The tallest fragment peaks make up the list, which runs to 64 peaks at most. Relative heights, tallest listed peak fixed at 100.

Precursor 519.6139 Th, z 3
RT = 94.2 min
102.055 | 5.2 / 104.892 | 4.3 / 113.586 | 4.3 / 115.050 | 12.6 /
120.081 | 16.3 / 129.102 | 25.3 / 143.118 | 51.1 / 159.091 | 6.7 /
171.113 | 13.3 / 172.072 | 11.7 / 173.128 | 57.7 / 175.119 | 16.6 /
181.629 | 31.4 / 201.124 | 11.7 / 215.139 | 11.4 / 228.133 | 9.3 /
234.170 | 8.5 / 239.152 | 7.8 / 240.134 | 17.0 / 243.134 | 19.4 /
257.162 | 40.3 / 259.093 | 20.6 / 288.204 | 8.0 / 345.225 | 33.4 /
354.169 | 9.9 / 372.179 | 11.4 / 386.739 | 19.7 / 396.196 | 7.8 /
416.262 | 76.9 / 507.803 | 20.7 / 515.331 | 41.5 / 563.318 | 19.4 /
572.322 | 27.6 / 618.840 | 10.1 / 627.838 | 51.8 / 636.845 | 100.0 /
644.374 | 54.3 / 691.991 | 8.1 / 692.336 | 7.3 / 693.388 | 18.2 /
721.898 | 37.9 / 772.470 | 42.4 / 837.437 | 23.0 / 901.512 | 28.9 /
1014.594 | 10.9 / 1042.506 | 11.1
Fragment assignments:
| m/z | ion |
|---|---|
| 102.055 | E immonium |
| 115.050 | b2 |
| 143.118 | internal GI-CO |
| 171.113 | internal GI |
| 172.072 | b3 |
| 175.119 | y1 |
| 215.139 | internal IE-CO |
| 228.133 | internal GGI |
| 243.134 | internal IE |
| 259.093 | internal EE |
| 288.204 | y2 |
| 345.225 | y3 |
| 354.169 | internal IEE-H2O |
| 372.179 | internal IEE |
| 386.739 | y7²⁺ |
| 416.262 | y4 |
| 507.803 | y9²⁺ |
| 515.331 | y5 |
| 563.318 | y10-H2O²⁺ |
| 572.322 | y10²⁺ |
| 627.838 | y11-H2O²⁺ |
| 636.845 | y11²⁺ |
| 644.374 | y6 |
| 693.388 | y12²⁺ |
| 721.898 | y13²⁺ |
| 772.470 | y7 |
| 901.512 | y8 |
| 1014.594 | y9 |
| 1042.506 | b10 |
Matches:
#1 GGGIEELEKEVAGLR (99%)
Modified residues: none; Calculated monoisotopic mass: 1555.8206 Da; Mass error: -0.5 ppm; Cleavages seen: 13 of 14; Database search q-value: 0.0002; Observed mass: 1555.820 Da; Order not fixed by the main ion series: none

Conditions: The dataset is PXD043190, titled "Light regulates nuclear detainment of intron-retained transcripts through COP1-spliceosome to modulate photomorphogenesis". In terms of species, the sample is from Arabidopsis thaliana. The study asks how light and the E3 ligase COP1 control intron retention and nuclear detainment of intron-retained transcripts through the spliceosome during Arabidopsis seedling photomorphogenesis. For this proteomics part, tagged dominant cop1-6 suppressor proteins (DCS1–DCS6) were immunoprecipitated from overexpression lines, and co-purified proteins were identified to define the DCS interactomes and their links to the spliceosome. Digestion was done with trypsin. Spectra were recorded on Orbitrap Fusion using HCD fragmentation.